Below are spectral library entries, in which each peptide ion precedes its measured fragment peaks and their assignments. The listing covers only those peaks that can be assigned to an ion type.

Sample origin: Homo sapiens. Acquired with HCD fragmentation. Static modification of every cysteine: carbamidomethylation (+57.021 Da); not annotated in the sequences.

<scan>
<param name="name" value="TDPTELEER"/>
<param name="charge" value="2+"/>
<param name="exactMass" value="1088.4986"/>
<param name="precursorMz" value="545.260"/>
<mz_values>171.114 175.120 189.088 199.109 217.083 304.164 428.218 433.209 437.222 494.737 536.253 675.337 776.385 786.367 855.420 873.436</mz_values>
<intensity_values>26 17 80 36 161 33 46 29 1000 24 37 78 72 25 15 290</intensity_values>
<ion>"int. PT-CO" "y1" "a2" "int. PT" "b2" "y2" "y7-H2O^2+" "y3" "y7^2+" "y8^2+" "precursor-H2O^2+" "y5" "y6" "b7" "y7-H2O" "y7"</ion>
</scan>
Est. probability: 99%